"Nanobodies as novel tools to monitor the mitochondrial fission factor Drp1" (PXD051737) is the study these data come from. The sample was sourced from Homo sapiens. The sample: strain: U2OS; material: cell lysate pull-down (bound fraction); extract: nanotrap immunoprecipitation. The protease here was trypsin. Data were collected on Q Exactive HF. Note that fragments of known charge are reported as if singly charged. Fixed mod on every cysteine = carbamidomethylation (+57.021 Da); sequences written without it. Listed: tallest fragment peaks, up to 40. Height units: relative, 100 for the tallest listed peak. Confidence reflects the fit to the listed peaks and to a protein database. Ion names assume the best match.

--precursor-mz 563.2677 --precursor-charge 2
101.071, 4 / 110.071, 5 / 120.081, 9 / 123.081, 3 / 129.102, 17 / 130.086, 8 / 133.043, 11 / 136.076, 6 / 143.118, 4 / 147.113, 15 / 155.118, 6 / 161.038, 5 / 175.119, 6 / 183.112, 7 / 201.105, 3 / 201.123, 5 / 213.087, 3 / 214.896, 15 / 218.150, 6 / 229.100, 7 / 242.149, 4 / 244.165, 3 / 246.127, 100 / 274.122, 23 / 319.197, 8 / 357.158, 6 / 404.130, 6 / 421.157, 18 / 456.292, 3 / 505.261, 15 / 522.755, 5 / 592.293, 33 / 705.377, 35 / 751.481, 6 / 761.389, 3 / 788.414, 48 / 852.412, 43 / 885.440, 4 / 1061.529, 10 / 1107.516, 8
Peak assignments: 147.113 -> y1, 218.150 -> y2, 319.197 -> y3, 505.261 -> y5, 592.293 -> y6, 705.377 -> y7, 852.412 -> y8, 274.122 -> b2, 421.157 -> b3, 129.102 -> y1-H2O, 130.086 -> y1-NH3, 201.123 -> y2-NH3, 788.414 -> y8-CH4SO, 357.158 -> b3-CH4SO, 133.043 -> a1, 246.127 -> a2
Leading candidate: CIM[Oxidation]LSGETAK
Estimated confidence: 99%
Theoretical neutral mass: 1124.5206 Da | Error: +0.2 ppm | Bond coverage: 7 of 9 | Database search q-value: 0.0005 | Residues whose order the peaks leave open: C1-I2, G6-E7